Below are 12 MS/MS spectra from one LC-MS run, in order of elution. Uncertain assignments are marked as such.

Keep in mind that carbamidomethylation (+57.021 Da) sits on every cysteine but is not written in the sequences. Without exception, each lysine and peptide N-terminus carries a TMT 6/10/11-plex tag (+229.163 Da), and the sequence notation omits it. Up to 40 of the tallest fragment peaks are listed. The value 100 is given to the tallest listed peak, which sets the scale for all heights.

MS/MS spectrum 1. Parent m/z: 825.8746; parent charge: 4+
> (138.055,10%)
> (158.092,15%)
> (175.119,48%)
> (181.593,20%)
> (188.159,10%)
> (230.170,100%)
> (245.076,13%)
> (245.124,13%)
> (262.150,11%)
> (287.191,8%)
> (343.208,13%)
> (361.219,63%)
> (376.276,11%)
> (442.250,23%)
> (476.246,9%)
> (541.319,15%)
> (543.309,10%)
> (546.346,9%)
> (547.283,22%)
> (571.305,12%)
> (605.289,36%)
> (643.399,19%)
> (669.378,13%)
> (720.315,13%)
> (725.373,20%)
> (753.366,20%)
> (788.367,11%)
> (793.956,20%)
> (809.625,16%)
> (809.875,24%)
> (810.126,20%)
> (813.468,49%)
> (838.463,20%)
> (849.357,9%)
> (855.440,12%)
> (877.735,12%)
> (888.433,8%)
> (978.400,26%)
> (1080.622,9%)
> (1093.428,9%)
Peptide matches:
1. M[Oxidation]EVQGEEEKREEEEDEEDEDVSR via the M+1 peak	90%
Theoretical neutral mass: 3298.4673 Da
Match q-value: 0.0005
Interpreted peaks:
175.12 → y1
262.15 → y2
361.22 → y3
476.25 → y4
605.29 → y5
720.32 → y6
849.36 → y7
978.40 → y8
1093.43 → y9
158.09 → y1-NH3
245.12 → y2-NH3
343.21 → y3-H2O
442.25 → b2-CH4SO
541.32 → b3-CH4SO
669.38 → b4-CH4SO
855.44 → b6-CH4SO
809.63 → precursor-CH4SO++++
230.17 → intact tag
809.88 → precursor-CH4SO++++ isotope
810.13 → precursor-CH4SO++++ 2nd isotope

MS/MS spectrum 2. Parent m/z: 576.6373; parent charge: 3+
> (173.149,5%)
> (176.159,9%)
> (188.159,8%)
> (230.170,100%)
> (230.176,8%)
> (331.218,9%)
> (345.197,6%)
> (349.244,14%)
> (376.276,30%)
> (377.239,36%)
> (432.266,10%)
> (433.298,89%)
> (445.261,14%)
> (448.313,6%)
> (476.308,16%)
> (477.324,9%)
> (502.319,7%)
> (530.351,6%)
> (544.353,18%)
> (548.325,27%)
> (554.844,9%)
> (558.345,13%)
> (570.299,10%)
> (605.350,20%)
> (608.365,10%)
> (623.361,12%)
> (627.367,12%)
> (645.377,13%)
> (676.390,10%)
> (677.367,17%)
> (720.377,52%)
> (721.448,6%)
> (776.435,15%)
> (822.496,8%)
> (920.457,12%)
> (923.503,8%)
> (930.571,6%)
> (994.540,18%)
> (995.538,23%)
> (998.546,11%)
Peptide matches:
1. SAGISVP[Oxidation]GPM[Oxidation]GPSGPR	30%
Interpreted peaks:
570.30 → y6
445.26 → b3
558.35 → b4
645.38 → b5
920.46 → y10-CH4SO
627.37 → b5-H2O
530.35 → a4
230.17 → intact tag

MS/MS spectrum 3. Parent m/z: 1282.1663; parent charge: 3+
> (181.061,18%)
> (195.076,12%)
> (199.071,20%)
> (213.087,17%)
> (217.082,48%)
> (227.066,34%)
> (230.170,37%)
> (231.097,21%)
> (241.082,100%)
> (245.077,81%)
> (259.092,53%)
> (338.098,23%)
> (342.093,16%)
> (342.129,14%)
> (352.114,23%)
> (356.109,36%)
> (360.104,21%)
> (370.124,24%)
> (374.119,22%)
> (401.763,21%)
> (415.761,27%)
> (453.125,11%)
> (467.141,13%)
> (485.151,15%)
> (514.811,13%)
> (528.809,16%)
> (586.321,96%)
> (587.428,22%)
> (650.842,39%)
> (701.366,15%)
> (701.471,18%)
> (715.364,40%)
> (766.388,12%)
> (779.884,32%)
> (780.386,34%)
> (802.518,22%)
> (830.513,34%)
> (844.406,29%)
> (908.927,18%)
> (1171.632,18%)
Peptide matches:
1. KNEPEDEEEEEEEEEDEDEEEEDEDEE via the M+1 peak	90%
Theoretical neutral mass: 3842.4711 Da
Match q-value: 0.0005
Interpreted peaks:
587.43 → b1
701.47 → b2
830.51 → b3
415.76 → b3++
528.81 → b5++
1171.63 → b6
586.32 → b6++
650.84 → b7++
715.36 → b8++
779.88 → b9++
844.41 → b10++
908.93 → b11++
259.09 → y2-H2O
374.12 → y3-H2O
802.52 → a3
217.08 → ED-CO internal
227.07 → ED-H2O internal
245.08 → ED internal
342.09 → DED-H2O internal
342.13 → PED internal
360.10 → DED internal
230.17 → intact tag
780.39 → b9++ isotope

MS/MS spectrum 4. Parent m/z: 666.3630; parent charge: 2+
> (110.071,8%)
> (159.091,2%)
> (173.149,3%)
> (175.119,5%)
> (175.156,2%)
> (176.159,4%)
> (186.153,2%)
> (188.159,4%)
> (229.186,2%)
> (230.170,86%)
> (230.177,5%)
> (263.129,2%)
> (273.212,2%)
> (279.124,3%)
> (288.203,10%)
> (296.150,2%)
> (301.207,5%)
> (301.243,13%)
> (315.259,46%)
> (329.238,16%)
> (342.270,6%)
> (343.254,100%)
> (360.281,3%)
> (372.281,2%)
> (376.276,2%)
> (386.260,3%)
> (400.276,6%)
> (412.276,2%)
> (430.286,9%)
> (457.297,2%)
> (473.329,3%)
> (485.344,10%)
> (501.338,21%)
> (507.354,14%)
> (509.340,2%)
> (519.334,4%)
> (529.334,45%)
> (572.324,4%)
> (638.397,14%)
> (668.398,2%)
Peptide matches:
1. VGADLQDDIR via the M+1 peak	75%
Interpreted peaks:
175.12 → y1
288.20 → y2
329.24 → b1
386.26 → b2
457.30 → b3
572.32 → b4
301.24 → a1
230.17 → intact tag

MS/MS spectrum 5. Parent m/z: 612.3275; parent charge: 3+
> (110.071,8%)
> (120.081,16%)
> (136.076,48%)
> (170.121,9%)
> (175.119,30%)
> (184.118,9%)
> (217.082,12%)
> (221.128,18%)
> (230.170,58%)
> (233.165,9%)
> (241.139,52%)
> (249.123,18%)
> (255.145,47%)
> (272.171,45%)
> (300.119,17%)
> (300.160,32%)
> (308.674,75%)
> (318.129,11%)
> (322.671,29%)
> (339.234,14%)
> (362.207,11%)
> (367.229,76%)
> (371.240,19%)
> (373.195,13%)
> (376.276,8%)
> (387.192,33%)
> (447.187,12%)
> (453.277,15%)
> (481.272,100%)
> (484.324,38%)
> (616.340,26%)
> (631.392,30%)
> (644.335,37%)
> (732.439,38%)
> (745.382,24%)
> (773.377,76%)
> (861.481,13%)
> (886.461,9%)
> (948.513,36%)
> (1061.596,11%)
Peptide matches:
1. HNYEISETFLVPR via the M+1 peak	99%
Theoretical neutral mass: 1832.9624 Da
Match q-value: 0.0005
Interpreted peaks:
175.12 → y1
272.17 → y2
371.24 → y3
484.32 → y4
631.39 → y5
732.44 → y6
861.48 → y7
948.51 → y8
1061.60 → y9
367.23 → b1
184.12 → b1++
481.27 → b2
241.14 → b2++
644.34 → b3
322.67 → b3++
773.38 → b4
387.19 → b4++
886.46 → b5
255.15 → y2-NH3
339.23 → a1
453.28 → a2
616.34 → a3
745.38 → a4
217.08 → SE internal
221.13 → TF-CO internal
249.12 → TF internal
300.12 → SET-H2O internal
318.13 → SET internal
362.21 → TFL internal
110.07 → H immonium
120.08 → F immonium
136.08 → Y immonium
230.17 → intact tag

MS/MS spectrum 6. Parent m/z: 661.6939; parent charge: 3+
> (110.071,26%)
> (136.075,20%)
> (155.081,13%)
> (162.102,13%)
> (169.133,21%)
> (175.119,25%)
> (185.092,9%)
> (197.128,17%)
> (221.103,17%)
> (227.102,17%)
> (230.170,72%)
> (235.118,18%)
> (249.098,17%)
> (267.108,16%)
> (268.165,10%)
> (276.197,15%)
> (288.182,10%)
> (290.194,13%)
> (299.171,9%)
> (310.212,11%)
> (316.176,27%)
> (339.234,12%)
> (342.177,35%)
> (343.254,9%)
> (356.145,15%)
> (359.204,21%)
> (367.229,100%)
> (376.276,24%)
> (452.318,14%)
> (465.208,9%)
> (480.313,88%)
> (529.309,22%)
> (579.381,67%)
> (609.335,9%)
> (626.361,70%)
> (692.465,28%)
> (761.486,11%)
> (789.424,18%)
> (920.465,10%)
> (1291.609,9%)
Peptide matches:
1. HIVLS[Dehydrated]GGSTMYPGLPSR	40%
2. HIVLSGGS[Dehydrated]TMYPGLPSR	30%
3. HIVLSGGST[Dehydrated]MYPGLPSR	20%
Same sequence; the site is what is uncertain.
Interpreted peaks (best match):
175.12 → y1
359.20 → y3
529.31 → y5
626.36 → y6
789.42 → y7
920.47 → y8
1291.61 → y13
367.23 → b1
480.31 → b2
579.38 → b3
290.19 → b3++
692.47 → b4
761.49 → b5
342.18 → y3-NH3
609.34 → y6-NH3
339.23 → a1
452.32 → a2
155.08 → PG internal
185.09 → PS internal
268.17 → PGL internal
110.07 → H immonium
136.08 → Y immonium
230.17 → intact tag

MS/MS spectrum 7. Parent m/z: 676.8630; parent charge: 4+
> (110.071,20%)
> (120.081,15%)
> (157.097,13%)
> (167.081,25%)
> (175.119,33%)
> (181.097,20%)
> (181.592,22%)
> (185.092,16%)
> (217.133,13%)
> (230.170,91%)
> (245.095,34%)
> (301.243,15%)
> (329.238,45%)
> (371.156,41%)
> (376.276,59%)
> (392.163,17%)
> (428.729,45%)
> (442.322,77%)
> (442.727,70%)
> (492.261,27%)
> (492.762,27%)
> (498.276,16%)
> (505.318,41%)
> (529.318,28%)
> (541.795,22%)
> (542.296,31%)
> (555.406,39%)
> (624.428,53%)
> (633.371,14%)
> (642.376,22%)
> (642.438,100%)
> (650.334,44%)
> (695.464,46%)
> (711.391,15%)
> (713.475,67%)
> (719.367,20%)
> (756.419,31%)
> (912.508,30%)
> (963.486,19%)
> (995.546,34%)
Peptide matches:
1. VIISAPSADAPMFVMGMNHEK via the M+1 peak	90%
Theoretical neutral mass: 2702.4000 Da
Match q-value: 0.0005
Interpreted peaks:
376.28 → y1
505.32 → y2
642.38 → y3
756.42 → y4
329.24 → b1
442.32 → b2
555.41 → b3
642.44 → b4
713.48 → b5
624.43 → b4-H2O
695.46 → b5-H2O
301.24 → a1
157.10 → PS-CO internal
167.08 → PS-H2O internal
185.09 → PS internal
371.16 → PSAD internal
110.07 → H immonium
120.08 → F immonium
230.17 → intact tag

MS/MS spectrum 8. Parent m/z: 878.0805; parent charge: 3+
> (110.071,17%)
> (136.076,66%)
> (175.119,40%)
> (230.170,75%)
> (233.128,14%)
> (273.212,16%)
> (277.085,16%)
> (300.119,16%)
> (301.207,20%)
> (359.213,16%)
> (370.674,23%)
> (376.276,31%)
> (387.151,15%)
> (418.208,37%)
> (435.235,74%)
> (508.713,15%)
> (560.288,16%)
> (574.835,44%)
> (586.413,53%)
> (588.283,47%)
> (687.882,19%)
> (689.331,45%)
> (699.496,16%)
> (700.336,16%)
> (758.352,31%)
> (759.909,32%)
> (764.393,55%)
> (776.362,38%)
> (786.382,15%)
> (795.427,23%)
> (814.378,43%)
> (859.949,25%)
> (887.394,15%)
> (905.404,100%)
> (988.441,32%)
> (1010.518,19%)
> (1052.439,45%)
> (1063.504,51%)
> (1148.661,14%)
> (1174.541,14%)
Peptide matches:
1. N[Deamidated]GGETSEM[Oxidation]YLIQPSDSIEPYR	85%
Theoretical neutral mass: 2631.2213 Da
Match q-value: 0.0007
Interpreted peaks:
175.12 → y1
435.24 → y3
764.39 → y6
1063.50 → y9
588.28 → b4
689.33 → b5
776.36 → b6
905.40 → b7
1052.44 → b8
418.21 → y3-NH3
1174.54 → y10-NH3
758.35 → b6-H2O
887.39 → b7-H2O
988.44 → b8-CH4SO
560.29 → a4
277.09 → EM[Oxidation] internal
300.12 → PSD internal
387.15 → PSDS internal
136.08 → Y immonium
230.17 → intact tag

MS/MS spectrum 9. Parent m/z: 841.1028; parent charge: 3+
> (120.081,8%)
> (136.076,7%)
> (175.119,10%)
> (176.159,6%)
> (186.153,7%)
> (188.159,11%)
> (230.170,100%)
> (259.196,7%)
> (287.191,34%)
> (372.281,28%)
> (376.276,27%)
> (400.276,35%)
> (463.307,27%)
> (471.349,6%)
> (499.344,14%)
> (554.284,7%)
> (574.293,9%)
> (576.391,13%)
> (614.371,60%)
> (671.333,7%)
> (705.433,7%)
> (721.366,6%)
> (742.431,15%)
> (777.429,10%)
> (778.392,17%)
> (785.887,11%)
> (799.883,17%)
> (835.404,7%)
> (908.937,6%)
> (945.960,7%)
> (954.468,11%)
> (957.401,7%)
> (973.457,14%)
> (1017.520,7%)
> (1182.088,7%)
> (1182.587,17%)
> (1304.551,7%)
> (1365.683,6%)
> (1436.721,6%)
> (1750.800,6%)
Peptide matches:
1. GIVDQSQQAYQEAFEISK + a sodium ion in place of a proton (+21.982 Da) (site open)	90%
Interpreted peaks:
376.28 → y1
463.31 → y2
576.39 → y3
705.43 → y4
1365.68 → y9
1436.72 → y10
954.47 → y14++
287.19 → b1
400.28 → b2
499.34 → b3
614.37 → b4
742.43 → b5
945.96 → y14-NH3++
259.20 → a1
372.28 → a2
471.35 → a3
120.08 → F immonium
136.08 → Y immonium
230.17 → intact tag

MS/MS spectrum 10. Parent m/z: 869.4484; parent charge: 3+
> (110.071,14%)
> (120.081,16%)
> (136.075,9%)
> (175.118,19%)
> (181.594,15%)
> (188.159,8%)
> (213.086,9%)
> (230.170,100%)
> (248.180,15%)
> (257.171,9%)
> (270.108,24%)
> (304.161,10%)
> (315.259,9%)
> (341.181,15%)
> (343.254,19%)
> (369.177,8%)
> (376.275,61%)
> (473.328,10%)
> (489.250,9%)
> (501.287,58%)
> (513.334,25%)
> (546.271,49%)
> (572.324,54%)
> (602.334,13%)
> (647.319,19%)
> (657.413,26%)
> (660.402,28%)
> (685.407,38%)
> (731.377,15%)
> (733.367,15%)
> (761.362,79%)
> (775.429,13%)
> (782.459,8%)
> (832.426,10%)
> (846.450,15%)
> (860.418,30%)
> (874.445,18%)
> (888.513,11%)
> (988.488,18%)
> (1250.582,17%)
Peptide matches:
1. GGSDTNLNFDVPDGVLDFHK via the M+1 peak	99%
Theoretical neutral mass: 2604.3226 Da
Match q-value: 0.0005
Interpreted peaks:
376.28 → y1
513.33 → y2
257.17 → y2++
660.40 → y3
775.43 → y4
888.51 → y5
546.27 → b4
647.32 → b5
761.36 → b6
874.45 → b7
988.49 → b8
1250.58 → b10
733.37 → a6
846.45 → a7
213.09 → PD internal
270.11 → PDG internal
369.18 → VPDG internal
110.07 → H immonium
120.08 → F immonium
230.17 → intact tag

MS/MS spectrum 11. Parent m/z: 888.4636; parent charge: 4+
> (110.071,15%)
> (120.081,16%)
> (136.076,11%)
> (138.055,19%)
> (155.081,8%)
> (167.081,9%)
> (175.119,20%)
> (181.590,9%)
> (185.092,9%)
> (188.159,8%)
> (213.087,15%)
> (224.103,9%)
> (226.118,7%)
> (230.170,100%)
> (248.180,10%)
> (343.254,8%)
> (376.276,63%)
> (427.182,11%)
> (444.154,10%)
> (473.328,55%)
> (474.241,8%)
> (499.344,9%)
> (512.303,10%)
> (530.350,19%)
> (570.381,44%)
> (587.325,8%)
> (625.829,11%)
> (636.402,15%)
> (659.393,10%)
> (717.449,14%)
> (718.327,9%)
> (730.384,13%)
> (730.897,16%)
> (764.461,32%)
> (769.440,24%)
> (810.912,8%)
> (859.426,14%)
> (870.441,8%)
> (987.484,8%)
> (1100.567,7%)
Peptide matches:
1. VGIHQPQTCPICPGCEVAGPSVFIFPPK	90%
Theoretical neutral mass: 3549.8341 Da
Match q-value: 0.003
Interpreted peaks:
376.28 → y1
473.33 → y2
570.38 → y3
717.45 → y4
659.39 → y10++
499.34 → b3
636.40 → b4
764.46 → b5
625.83 → b9++
730.90 → b11++
810.91 → b12++
155.08 → PG internal
167.08 → PS-H2O internal
185.09 → PS internal
226.12 → QP internal
444.15 → PGCE internal
110.07 → H immonium
120.08 → F immonium
230.17 → intact tag

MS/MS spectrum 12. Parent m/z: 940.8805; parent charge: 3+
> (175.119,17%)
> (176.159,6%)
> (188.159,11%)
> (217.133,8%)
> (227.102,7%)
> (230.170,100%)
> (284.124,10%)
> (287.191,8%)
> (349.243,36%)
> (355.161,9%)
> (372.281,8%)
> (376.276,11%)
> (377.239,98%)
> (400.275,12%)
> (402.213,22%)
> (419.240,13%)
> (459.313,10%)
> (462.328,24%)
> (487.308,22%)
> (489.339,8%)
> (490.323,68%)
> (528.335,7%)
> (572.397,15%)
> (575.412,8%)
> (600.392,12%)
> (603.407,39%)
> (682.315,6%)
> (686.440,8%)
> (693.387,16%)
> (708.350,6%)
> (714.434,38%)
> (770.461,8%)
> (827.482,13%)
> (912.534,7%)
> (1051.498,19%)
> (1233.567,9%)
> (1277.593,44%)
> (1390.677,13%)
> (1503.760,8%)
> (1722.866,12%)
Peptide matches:
1. KGEPISAEDLGVSGALTVLM[Oxidation]K via the M+2 peak	60%
2. ITKSSLPKPLNTVTCTSER via the M+1 peak	10%
Different peptides fit this precursor.
Interpreted peaks (best match):
376.28 → y1
693.39 → b9++
459.31 → y2-CH4SO
572.40 → y3-CH4SO
230.17 → intact tag

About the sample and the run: Organism: Sus scrofa domesticus. Experimental condition: material: lung tissue; tmt mix: control and hydrogen sulfide inhalation lung samples; fraction: fraction 4. The proteins were cleaved with trypsin. Fragmentation was carried out by HCD, with Orbitrap Fusion Lumos as the instrument.